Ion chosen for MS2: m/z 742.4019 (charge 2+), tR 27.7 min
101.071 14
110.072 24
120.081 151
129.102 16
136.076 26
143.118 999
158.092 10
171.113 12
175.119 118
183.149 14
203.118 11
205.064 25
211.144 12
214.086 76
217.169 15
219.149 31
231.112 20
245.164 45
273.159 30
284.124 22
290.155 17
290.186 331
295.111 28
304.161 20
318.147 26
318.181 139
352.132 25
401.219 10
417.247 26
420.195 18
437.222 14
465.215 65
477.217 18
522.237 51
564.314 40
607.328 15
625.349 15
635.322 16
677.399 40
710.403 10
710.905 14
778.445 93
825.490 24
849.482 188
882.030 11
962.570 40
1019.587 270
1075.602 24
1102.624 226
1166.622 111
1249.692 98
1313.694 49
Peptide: (cam)-IFM(ox)GLATLFLER, 0.85
PTMs: carbamidomethylation on the N-terminus and oxidation on M3
Chemical formula: C69H110N16O18S
Calculated monoisotopic mass: 1482.7905 Da
Explained intensity: 87%
Bonds covered: 11 of 11
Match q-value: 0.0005
Precursor neutral mass: 1482.789 Da
Order not shown by the fragments: none
Marked peaks:
- F immonium, 120.081
- a1, 143.118
- y1-NH3, 158.092
- b1, 171.113
- y1, 175.119
- internal-M(ox)G, 205.064
- a2, 290.186
- internal-FM(ox), 295.111
- y2, 304.161
- internal-M(ox)GL, 318.147
- b2, 318.181
- internal-FM(ox)G, 352.132
- b3-CH4SO, 401.219
- y3, 417.247
- a3, 437.222
- b3, 465.215
- b4, 522.237
- y4, 564.314
- a5, 607.328
- b5, 635.322
- y5, 677.399
- prec-CH4SO^2+, 710.403
- prec-CH4SO^2+ M+1, 710.905
- y6, 778.445
- y7, 849.482
- y8, 962.570
- y9, 1019.587
- y10-CH4SO, 1102.624
- y10, 1166.622
- y11-CH4SO, 1249.692
- y11, 1313.694

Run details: Digest: trypsin. Instrument: Q Exactive HF, HCD.